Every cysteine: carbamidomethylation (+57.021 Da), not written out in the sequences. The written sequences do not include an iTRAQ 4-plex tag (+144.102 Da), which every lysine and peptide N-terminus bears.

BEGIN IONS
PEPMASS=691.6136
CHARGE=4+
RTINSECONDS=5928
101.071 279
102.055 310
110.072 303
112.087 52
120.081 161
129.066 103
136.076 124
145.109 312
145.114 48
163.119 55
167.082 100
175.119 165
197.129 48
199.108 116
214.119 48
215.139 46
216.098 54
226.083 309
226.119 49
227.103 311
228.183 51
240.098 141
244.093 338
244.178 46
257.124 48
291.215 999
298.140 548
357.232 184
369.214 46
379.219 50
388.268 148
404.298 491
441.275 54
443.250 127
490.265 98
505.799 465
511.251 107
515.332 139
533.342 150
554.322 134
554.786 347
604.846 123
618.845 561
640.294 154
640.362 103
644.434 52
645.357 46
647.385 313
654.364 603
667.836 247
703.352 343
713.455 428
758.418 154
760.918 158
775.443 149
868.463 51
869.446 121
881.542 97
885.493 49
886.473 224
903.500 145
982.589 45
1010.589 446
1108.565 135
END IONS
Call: VQKS(ph)PAEPEAVNEIQQNELK
Confidence: 0.99
Formula: C108[13C]9H196N30[15N]3O41P
Theoretical neutral mass: 2762.4217 Da
Mass error: +1.3 ppm
Share of listed intensity explained: 83%
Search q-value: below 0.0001
Protein match: Phosphatidylinositide phosphatase SAC2 (Inpp5f, Q8CDA1)
Protein positions: 1100-1119
Peaks accounted for: 101.071: imm Q; 102.055: imm E; 145.109: cleaved tag; 199.108: int EP-CO; 214.119: int VN; 216.098: int NE-CO; 226.083: int NE-H2O; 227.103: int EP; 244.093: int NE; 244.178: b1; 257.124: int QQ; 291.215: y1; 298.140: int PAE; 357.232: b4-H3PO4(2+); 379.219: y5-H2O(2+); 404.298: y2; 441.275: b6-H3PO4(2+); 443.250: y6-H2O(2+); 490.265: b6(2+); 505.799: b7-H3PO4(2+); 511.251: int PEAVN; 515.332: y3-H2O; 533.342: y3; 554.322: b8-H3PO4(2+); 554.786: b7(2+); 618.845: b9-H3PO4(2+); 640.294: int PEAVNE; 644.434: b3; 647.385: y4; 654.364: b10-H3PO4(2+); 667.836: b9(2+); 703.352: b10(2+); 713.455: b4-H3PO4; 758.418: y5-NH3; 760.918: b12-H3PO4(2+); 775.443: y5; 881.542: b6-H3PO4; 885.493: y6-H2O; 886.473: y6-NH3; 903.500: y6; 1010.589: b7-H3PO4; 1108.565: b7

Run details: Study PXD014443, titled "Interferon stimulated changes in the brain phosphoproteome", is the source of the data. The analysed material came from Mus musculus. Experimental condition: material: primary astrocytes; extract: singly phosphorylated peptides; fraction: 2. Protease used: trypsin. Instrument of acquisition: Q Exactive.